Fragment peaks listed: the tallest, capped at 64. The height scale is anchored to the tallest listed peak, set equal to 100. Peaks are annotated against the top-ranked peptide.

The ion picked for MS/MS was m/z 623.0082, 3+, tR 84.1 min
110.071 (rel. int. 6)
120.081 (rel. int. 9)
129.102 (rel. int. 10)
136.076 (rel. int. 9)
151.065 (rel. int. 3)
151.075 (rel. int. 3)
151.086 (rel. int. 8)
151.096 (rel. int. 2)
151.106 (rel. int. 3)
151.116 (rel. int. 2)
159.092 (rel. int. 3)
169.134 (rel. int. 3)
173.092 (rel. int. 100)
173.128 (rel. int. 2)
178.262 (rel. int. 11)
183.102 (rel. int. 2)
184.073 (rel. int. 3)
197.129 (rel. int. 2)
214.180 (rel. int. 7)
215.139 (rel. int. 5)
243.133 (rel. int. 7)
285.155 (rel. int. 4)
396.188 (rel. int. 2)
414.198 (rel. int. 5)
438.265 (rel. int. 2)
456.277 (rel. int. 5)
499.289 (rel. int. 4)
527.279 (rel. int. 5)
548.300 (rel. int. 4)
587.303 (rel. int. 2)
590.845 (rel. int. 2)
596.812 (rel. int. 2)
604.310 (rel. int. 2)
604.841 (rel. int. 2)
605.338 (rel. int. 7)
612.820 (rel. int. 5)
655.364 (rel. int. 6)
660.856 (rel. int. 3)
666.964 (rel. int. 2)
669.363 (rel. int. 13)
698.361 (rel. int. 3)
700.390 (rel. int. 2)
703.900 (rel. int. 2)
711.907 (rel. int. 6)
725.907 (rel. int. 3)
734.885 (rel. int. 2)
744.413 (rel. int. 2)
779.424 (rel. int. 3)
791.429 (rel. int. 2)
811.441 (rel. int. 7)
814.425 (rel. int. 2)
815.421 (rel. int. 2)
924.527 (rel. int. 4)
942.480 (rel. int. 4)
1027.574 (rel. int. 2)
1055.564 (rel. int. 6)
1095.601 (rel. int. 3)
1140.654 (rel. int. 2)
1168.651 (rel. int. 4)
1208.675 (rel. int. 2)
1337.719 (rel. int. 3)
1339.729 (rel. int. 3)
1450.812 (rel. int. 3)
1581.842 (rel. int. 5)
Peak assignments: y2 +PG 173.092, b2 +IE 243.133, b4 +NG 414.198, b5 +I 527.279, b11 1208.675, b11(2+) 604.841, b12 +E 1337.719, b12(2+) 669.363, b13 +L 1450.812, b13(2+) 725.907, b14 +M 1581.842, b14(2+) 791.429, b4-H2O 396.188, a2 215.139, a5 499.289, int NGI 285.155
What it could be:
#1 IENGIIQQVGRELMIPG	0.99
Elemental formula: C81H139N23O25S | Theoretical neutral mass: 1866.0033 Da | Precursor error: -0.3 ppm | Share of listed intensity explained: 46% | Backbone bonds with an ion: 8 of 16 | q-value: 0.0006 | Protein: Dihydropyrimidinase-related protein 5 (DPYSL5, Q9BPU6) | Location: 30-46

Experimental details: Sample source (organism): Homo sapiens. Conditions of this sample: material: brain tumor tissue; clinical group: medulloblastoma; extract: HLA class II immunoprecipitation (Tü39 and L243). Note that the peptides were measured with no protease digestion. How were the spectra acquired? On Orbitrap Fusion Lumos, using HCD.